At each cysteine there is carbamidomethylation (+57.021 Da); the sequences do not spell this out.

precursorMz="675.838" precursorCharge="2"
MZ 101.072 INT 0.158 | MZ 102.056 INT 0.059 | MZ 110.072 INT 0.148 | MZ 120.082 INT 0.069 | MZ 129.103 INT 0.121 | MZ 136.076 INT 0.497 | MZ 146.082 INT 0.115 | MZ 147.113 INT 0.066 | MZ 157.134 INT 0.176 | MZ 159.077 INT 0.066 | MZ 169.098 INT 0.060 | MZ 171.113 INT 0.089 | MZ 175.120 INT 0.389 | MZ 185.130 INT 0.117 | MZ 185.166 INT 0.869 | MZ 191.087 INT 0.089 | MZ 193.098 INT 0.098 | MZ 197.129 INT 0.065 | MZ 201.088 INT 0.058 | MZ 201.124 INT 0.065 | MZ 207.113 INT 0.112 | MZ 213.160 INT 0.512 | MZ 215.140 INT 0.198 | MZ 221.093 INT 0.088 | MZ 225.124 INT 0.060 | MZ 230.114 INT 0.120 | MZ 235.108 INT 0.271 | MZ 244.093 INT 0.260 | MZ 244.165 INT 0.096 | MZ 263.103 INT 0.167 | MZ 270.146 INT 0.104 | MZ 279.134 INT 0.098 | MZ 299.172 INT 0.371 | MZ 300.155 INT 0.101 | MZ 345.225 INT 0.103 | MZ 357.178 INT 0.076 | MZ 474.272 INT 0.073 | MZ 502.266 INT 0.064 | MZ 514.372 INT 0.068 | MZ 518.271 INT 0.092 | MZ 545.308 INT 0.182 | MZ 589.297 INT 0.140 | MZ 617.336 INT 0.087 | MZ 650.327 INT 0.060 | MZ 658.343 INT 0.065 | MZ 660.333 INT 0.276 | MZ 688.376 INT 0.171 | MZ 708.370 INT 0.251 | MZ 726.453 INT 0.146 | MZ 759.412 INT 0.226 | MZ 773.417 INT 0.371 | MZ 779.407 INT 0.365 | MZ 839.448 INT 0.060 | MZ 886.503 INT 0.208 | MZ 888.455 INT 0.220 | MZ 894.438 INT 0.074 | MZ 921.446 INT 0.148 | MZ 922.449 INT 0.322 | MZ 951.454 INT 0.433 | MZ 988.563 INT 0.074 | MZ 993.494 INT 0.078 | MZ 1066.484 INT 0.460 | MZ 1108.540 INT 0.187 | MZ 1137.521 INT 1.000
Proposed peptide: ELGYEAAVNATGR
How sure: 98%
Mods: none
Molecular formula: C57H91N17O21
Calculated mass: 1349.6575 Da
Explained intensity: 19%
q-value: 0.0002
Organism: Streptomyces rimosus
Observed mass: 1349.661 Da
Residues whose order the peaks leave open: E1-L2, N9-G12
Fragment assignments:
136.076,Y immonium
175.120,y1
759.412,y8
888.455,y9
215.140,a2
1108.540,y11
688.376,y7
300.155,b3
518.271,y5
617.336,y6
225.124,b2-H2O
102.056,a1
Likely interfering peptide: VLADGDAYAEAVR [z=2] - b2 213.160, y3 345.225, y4 474.272, y5 545.308, y6 708.370, y7 779.407, y8 894.438, y9 951.454, y10 1066.484, y11 1137.521

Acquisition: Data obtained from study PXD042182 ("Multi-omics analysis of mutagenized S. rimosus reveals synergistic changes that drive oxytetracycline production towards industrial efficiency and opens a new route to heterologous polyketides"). Origin (species): Streptomyces rimosus subsp. rimosus. Experimental condition: material: cells. Protease for the digest: trypsin. Instrument for these spectra: Q Exactive HF. Note that fragments of known charge are reported as if singly charged.